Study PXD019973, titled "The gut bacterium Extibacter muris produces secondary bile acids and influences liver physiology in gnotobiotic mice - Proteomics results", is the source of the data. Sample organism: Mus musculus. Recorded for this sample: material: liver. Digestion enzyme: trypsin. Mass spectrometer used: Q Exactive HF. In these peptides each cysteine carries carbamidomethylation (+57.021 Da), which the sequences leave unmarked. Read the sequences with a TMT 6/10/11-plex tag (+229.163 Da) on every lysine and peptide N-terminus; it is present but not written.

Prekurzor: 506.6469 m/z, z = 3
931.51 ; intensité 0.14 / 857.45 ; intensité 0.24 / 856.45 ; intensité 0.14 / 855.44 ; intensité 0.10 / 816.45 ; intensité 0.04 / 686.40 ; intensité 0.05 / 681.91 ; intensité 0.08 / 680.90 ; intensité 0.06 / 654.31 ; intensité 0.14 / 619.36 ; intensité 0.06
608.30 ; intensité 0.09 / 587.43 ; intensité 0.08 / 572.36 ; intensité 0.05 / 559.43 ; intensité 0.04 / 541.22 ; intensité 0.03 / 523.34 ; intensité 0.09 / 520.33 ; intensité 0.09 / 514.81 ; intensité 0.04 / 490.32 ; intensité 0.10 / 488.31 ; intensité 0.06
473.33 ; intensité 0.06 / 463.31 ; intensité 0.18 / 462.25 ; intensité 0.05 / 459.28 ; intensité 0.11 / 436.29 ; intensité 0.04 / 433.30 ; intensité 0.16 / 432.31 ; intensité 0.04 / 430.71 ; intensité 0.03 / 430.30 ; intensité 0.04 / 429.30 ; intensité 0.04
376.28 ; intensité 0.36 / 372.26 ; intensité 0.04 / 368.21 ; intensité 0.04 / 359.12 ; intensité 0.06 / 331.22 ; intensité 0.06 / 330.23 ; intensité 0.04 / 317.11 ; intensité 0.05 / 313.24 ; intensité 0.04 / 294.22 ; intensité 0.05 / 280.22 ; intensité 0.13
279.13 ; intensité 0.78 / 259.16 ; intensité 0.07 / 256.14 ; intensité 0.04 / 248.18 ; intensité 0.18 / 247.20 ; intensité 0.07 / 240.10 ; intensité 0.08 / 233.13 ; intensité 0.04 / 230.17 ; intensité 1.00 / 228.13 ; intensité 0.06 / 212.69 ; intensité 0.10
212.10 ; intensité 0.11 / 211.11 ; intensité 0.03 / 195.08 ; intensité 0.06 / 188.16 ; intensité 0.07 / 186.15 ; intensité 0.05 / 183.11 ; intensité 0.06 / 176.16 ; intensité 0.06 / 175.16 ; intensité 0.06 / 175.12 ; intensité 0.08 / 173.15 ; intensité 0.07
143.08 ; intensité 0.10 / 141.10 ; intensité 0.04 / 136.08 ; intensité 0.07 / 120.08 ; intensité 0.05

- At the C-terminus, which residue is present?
  Lysine, symbol K.

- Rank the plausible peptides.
  KPSQEGGK
Confidence in the match: 99%

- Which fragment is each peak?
  - intact tag, 230.17
- b1²⁺, 294.22
- y1, 376.28
- y2, 433.30
- y3, 490.32
- b5²⁺, 514.81
- a1, 559.43
- b1, 587.43
- y4, 619.36
- y6-H2O, 816.45
- y7, 931.51

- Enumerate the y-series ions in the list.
  y1, y2, y3, y4 and y7.